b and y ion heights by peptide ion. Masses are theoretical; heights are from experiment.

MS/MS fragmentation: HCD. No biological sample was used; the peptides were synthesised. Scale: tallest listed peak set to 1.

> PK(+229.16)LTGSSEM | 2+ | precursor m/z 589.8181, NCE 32
m=150.058 i=0.340 = y1
m=279.101 i=0.100 = y2
m=335.228 i=0.110 = b4^2+
m=363.739 i=0.130 = b5^2+
m=366.133 i=0.160 = y3
m=407.255 i=0.330 = b6^2+
m=450.771 i=0.180 = b7^2+
m=455.318 i=0.780 = b2
m=515.293 i=1.000 = b8^2+
m=568.402 i=0.820 = b3
m=611.234 i=0.090 = y6
m=669.450 i=0.680 = b4
m=726.471 i=0.560 = b5
m=813.503 i=0.670 = b6
m=900.535 i=0.470 = b7
m=1029.578 i=0.370 = b8
m=1081.576 i=0.160 = y8

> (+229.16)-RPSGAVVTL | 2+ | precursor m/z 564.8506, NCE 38
m=132.102 i=0.170 = y1
m=233.150 i=0.750 = y2
m=314.192 i=0.050 = b4^2+
m=332.218 i=0.020 = y3
m=349.711 i=0.340 = b5^2+
m=386.271 i=0.150 = b1
m=399.245 i=1.000 = b6^2+
m=448.779 i=0.910 = b7^2+
m=499.303 i=0.380 = b8^2+
m=627.378 i=0.030 = b4
m=698.415 i=0.210 = b5
m=797.483 i=0.560 = b6
m=896.552 i=0.230 = b7
m=997.599 i=0.040 = b8

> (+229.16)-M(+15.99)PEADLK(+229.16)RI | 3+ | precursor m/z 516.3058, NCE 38
m=132.102 i=0.010 = y1
m=288.203 i=0.010 = y2
m=323.234 i=0.370 = y3^2+
m=377.206 i=0.110 = b1
m=379.776 i=1.000 = y4^2+
m=437.290 i=0.020 = y5^2+
m=472.808 i=0.300 = y6^2+
m=537.329 i=0.020 = y7^2+
m=585.856 i=0.380 = y8^2+
m=603.301 i=0.030 = b3
m=630.357 i=0.020 = b7^2+
m=789.365 i=0.060 = b5

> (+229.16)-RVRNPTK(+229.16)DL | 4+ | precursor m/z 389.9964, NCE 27
m=132.102 i=0.500 = y1
m=193.639 i=0.333 = b1^2+
m=247.129 i=0.500 = y2
m=252.499 i=1.000 = b4^3+
m=318.533 i=0.500 = b6^3+
m=401.747 i=0.333 = y5^2+
m=437.619 i=0.333 = b7^3+
m=475.961 i=0.500 = b8^3+
m=586.353 i=0.333 = y8^2+
m=604.387 i=0.667 = y3
m=802.487 i=0.333 = y5